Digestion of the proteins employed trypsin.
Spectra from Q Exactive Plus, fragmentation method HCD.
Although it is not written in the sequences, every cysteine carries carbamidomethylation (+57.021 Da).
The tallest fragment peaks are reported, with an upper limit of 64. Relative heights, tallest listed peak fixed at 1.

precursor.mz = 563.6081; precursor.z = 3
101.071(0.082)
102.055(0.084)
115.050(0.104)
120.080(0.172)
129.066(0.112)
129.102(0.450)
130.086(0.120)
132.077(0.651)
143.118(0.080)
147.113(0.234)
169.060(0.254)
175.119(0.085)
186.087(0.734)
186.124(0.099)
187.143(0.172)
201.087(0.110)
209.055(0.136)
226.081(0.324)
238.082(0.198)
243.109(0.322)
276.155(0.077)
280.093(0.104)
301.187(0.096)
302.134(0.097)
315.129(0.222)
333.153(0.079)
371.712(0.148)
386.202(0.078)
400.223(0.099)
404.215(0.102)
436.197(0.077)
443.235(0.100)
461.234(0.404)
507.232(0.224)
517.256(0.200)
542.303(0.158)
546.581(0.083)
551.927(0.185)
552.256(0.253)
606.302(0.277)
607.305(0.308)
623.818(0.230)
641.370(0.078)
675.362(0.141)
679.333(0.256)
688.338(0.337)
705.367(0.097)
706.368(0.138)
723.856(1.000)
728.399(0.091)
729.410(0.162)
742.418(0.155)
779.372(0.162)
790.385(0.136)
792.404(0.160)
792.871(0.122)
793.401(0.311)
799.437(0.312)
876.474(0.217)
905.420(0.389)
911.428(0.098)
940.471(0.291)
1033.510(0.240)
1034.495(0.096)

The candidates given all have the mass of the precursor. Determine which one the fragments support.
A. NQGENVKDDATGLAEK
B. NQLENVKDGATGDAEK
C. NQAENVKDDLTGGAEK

NQAENVKDDLTGGAEK, labeled C. Per candidate, the matched b and y ions number 4 for A, 4 for B and 13 for C.

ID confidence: high
Assigned peaks: Imm-Q 101.071 | Imm-E 102.055 | y1-H2O+ 129.102 | y1-NH3+ 130.086 | y1+ 147.113 | b2-NH3+ 226.081 | b2+ 243.109 | y2+ 276.155 | internal AEN 315.129 | y4-H2O+ 386.202 | y4+ 404.215 | y5+ 461.234 | y10++ 517.256 | y12++ 623.818 | y7+ 675.362 | y13-H2O++ 679.333 | y13++ 688.338 | y14++ 723.856 | y15-NH3++ 779.372 | y8+ 790.385 | y9+ 905.420 | y10+ 1033.510
Probable co-eluting peptide: GQFSVVANM(+15.99)R, 2+, precursor 562.78. Ions: y1+ 175.119 | b2+ 186.087 | b3+ 333.153 | y3+ 436.197 | y4+ 507.232 | y5+ 606.302 | y6+ 705.367 | y7+ 792.404